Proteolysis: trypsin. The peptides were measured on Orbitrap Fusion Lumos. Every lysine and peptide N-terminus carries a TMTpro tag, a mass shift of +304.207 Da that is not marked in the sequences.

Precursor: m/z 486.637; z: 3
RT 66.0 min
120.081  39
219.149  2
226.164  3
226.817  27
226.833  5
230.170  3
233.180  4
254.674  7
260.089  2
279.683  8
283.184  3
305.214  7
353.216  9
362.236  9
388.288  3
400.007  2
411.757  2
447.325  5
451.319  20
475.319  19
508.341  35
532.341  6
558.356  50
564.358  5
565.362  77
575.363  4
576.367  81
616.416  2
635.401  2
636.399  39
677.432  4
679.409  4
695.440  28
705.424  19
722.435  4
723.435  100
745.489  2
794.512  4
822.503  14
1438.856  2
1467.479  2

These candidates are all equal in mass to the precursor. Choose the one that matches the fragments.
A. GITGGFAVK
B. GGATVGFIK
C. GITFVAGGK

Answer C: GITFVAGGK.

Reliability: confident, 99%
Peak labels: 120.081 (immonium F), 226.164 (y1++), 254.674 (y2++), 283.184 (y3++), 305.214 (tag ion), 362.236 (b1), 447.325 (a2), 451.319 (y1), 475.319 (b2), 508.341 (y2), 558.356 (b3-H2O), 565.362 (y3), 576.367 (b3), 636.399 (y4), 695.440 (a4), 705.424 (b4-H2O), 723.435 (b4), 794.512 (a5), 822.503 (b5)